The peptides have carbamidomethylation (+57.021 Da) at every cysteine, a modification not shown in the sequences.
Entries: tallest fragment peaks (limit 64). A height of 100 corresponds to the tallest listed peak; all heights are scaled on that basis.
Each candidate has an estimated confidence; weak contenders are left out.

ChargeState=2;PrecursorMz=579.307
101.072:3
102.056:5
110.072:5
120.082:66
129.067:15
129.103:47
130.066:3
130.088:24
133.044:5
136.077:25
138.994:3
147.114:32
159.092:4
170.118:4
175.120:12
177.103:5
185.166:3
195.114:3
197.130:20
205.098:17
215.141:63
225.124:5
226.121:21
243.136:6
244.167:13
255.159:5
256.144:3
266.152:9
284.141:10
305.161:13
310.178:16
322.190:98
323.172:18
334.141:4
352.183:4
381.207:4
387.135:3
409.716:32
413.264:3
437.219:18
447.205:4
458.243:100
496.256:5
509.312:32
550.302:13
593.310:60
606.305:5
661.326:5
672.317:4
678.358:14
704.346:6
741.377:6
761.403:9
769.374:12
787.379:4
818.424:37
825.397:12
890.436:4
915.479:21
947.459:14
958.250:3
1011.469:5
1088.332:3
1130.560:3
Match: EIPPQPWYK (0.99)
Modifications: none; Elemental formula: C57H80N12O14; Explained intensity: 55%; Protein match: Transmembrane 9 superfamily member 1 (TM9SF1, O15321); Protein's organism: Homo sapiens; Measured neutral mass: 1156.599 Da; Stretches of unproven order: E1-I2, P4-Q5
Annotation:
147.114  y1
310.178  y2
496.256  y3
593.310  y4
818.424  y6
409.716  y6 2+
915.479  y7
458.243  y7 2+
243.136  b2
129.103  y1-H2O
130.088  y1-NH3
704.346  y5-NH3
225.124  b2-H2O
102.056  a1
215.141  a2
195.114  int PP
226.121  int PQ
256.144  int PW-CO
284.141  int PW
323.172  int PPQ
447.205  int PWY
606.305  int PPQPW
672.317  int PQPWY
769.374  int PPQPWY
101.072  imm. Q
136.077  imm. Y
159.092  imm. W

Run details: Sampled organism(s): Homo sapiens. Conditions of this sample: material: cell line. The proteins underwent trypsin digestion. Fragmentation by HCD.